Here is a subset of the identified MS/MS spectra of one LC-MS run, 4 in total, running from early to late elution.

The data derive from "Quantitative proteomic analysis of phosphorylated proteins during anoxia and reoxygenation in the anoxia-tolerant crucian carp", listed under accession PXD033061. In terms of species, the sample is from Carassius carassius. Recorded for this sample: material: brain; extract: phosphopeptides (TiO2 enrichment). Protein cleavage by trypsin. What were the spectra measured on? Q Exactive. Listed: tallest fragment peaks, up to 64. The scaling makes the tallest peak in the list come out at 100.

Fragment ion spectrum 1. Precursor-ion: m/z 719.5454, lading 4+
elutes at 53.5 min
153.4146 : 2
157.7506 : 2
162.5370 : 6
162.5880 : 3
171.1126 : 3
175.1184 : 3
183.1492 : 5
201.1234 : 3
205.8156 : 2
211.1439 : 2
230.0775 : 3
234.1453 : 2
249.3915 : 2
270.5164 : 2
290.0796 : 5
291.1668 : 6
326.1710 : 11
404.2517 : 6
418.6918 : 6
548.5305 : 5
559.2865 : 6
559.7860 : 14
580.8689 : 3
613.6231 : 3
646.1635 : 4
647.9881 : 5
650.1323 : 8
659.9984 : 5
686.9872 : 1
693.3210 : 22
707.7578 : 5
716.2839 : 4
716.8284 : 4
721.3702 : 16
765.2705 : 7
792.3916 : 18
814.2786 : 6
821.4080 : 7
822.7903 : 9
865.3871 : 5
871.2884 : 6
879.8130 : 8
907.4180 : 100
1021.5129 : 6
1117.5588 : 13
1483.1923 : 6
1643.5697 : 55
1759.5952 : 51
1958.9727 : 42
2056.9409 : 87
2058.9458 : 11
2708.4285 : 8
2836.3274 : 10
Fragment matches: 171.1126 = internal IG, 183.1492 = internal PI-CO, 211.1439 = internal PI, 230.0775 = internal DN, 234.1453 = y2+, 290.0796 = internal C(cam)E, 291.1668 = y3+, 326.1710 = internal DPI, 404.2517 = y4+, 548.5305 = b15+++, 559.2865 = y10++, 693.3210 = y6+, 707.7578 = b13++, 765.2705 = b14++, 792.3916 = y7+, 871.2884 = b16-NH3++, 879.8130 = b16++, 907.4180 = y8+, 1117.5588 = y10+, 1643.5697 = b15+
ID: DPGHKDNDTGC(cam)C(cam)GDNDPIDVC(cam)EIGSK
Confidence in the match: 90%
PTMs: carbamidomethylation on C11, carbamidomethylation on C12 and carbamidomethylation on C21
Protein: inorganic diphosphatase (LOC113112545, A0A6P6QNV5)
Protein positions: 104-129
Order not shown by the fragments: D1-G13, P17-I18, C21-E22, S25-K26

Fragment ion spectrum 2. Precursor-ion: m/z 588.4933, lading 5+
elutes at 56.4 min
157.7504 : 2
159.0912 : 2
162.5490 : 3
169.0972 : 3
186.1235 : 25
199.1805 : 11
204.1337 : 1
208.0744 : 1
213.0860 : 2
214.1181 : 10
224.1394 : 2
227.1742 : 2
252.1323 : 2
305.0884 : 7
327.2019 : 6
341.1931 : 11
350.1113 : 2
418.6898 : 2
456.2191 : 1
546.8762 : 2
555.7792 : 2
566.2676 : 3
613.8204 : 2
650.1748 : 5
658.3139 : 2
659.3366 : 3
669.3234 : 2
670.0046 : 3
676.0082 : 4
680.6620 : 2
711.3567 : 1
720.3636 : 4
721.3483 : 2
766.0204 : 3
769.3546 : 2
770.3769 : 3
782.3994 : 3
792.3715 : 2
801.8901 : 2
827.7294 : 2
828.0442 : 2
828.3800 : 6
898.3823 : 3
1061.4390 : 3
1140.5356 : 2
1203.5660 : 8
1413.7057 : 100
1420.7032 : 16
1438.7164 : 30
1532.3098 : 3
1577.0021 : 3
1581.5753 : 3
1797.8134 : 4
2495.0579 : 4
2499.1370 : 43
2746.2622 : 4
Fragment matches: 159.0912 = imm W, 186.1235 = a2+, 204.1337 = y2+, 214.1181 = b2+, 327.2019 = b3+, 341.1931 = y3+, 456.2191 = y4+, 555.7792 = y10-NH3++, 613.8204 = y11++, 669.3234 = y6+, 1420.7032 = y13-H2O+, 1438.7164 = y13+, 2499.1370 = y22+
ID: NVIIWGNHSSTQYPDVHHAIVNN(deam)HGK
Confidence in the match: 85%
Also possible: something unlisted (prob. 15%)
PTMs: deamidation on N23
Protein: Malate dehydrogenase (LOC113046895, A0A6P6JXP0)
Protein positions: 197-222
Order not shown by the fragments: N1-V2, W5-Y13, P14-D15, V16-I20, V21-N22, G25-K26

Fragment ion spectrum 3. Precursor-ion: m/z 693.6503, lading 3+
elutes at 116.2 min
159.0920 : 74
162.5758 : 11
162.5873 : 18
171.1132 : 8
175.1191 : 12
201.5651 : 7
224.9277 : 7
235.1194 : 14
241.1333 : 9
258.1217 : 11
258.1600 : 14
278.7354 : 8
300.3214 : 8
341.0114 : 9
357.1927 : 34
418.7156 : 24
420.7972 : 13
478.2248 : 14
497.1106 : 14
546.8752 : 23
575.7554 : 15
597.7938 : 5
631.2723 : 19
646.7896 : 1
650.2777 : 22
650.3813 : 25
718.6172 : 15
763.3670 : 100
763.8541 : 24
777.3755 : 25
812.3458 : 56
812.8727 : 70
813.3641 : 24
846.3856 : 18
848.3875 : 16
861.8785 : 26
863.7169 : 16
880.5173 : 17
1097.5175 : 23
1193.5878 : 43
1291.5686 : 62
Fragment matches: 159.0920 = imm W, 171.1132 = b2+, 175.1191 = y1+, 235.1194 = internal PH, 258.1217 = internal AW, 357.1927 = b3+, 478.2248 = y4+, 777.3755 = y7+, 812.3458 = y14++, 861.8785 = y15++, 1193.5878 = y11-H3PO4+, 1291.5686 = y11+
ID: VAWVSNMPHLS(ph)ADIESSR
Confidence in the match: 90%
PTMs: phosphorylation on S11
Order not shown by the fragments: V1-A2, S5-M7, P8-S11, A12-I14, E15-S17

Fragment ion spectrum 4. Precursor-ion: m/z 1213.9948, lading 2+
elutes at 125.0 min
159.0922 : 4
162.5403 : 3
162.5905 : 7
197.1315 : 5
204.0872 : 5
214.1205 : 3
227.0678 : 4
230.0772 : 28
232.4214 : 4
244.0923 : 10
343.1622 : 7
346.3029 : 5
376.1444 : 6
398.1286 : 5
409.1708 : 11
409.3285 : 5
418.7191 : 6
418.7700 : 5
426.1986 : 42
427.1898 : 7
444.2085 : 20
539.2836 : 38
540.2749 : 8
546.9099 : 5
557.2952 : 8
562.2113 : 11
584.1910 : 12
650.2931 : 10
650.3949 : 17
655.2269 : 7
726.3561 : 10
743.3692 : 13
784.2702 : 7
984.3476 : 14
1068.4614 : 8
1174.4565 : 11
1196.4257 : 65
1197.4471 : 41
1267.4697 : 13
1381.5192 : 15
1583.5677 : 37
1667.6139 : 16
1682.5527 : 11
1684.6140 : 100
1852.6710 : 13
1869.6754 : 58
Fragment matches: 159.0922 = imm W, 230.0772 = b2+, 244.0923 = y2-H2O+, 343.1622 = b3+, 376.1444 = y4+, 426.1986 = b4-H2O+, 444.2085 = b4+, 539.2836 = b5-H2O+, 557.2952 = b5+, 584.1910 = y6+, 655.2269 = y7+, 743.3692 = b6+, 784.2702 = y8+, 984.3476 = y10+, 1196.4257 = y12+, 1267.4697 = y13+, 1381.5192 = y14+, 1583.5677 = y16+, 1684.6140 = y17+, 1852.6710 = y18-H2O+
ID: DNLTLWTSDNAPDEAEAGEGGEN and a sodium ion in place of a proton (+21.982 Da), position not fixed by the fragments
Confidence in the match: 90%
Protein: 14-3-3 protein zeta/delta (ywhaqb, A0A6P6LLK3)
Protein positions: 223-245